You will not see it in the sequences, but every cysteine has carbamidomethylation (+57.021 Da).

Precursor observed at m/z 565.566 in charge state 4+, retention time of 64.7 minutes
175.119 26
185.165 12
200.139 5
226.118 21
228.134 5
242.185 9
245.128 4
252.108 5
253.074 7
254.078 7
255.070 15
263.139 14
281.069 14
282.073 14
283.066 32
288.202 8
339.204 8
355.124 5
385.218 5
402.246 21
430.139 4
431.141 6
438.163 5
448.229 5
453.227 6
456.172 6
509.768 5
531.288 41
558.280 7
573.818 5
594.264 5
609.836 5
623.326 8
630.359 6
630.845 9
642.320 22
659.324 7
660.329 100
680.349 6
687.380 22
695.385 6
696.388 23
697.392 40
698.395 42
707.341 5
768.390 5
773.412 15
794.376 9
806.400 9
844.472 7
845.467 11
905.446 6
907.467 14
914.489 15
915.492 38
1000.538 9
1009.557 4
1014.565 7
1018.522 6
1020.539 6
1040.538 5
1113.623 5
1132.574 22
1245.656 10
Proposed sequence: LKPQLSLNDHLNILEENIR, probability 0.99
Mods: none
Calculated monoisotopic mass: 2258.2383 Da
Bonds covered: 11 of 18
Peak labels:
175.119 26 y1
185.165 12 ?
200.139 5 ?
226.118 21 ?
228.134 5 ?
242.185 9 b2
245.128 4 ?
252.108 5 ?
253.074 7 ?
254.078 7 ?
255.070 15 ?
263.139 14 ?
281.069 14 ?
282.073 14 ?
283.066 32 ?
288.202 8 y2
339.204 8 int. PQL
355.124 5 ?
385.218 5 y3-NH3
402.246 21 y3
430.139 4 ?
431.141 6 ?
438.163 5 ?
448.229 5 ?
453.227 6 ?
456.172 6 ?
509.768 5 ?
531.288 41 y4
558.280 7 ?
573.818 5 b10^2
594.264 5 ?
609.836 5 ?
623.326 8 ?
630.359 6 b11^2
630.845 9 ?
642.320 22 y5-H2O
659.324 7 ?
660.329 100 y5
680.349 6 ?
687.380 22 b12^2
695.385 6 ?
696.388 23 ?
697.392 40 ?
698.395 42 ?
707.341 5 ?
768.390 5 ?
773.412 15 y6
794.376 9 ?
806.400 9 ?
844.472 7 ?
845.467 11 ?
905.446 6 ?
907.467 14 ?
914.489 15 ?
915.492 38 ?
1000.538 9 y8
1009.557 4 b9
1014.565 7 ?
1018.522 6 ?
1020.539 6 ?
1040.538 5 ?
1113.623 5 y9
1132.574 22 ?
1245.656 10 ?

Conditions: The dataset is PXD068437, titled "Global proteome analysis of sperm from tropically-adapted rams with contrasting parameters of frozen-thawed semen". Sample origin: Ovis aries. Conditions of this sample: strain: hair sheep. Proteins were proteolysed with trypsin. Mass spectrometer: Q Exactive Plus.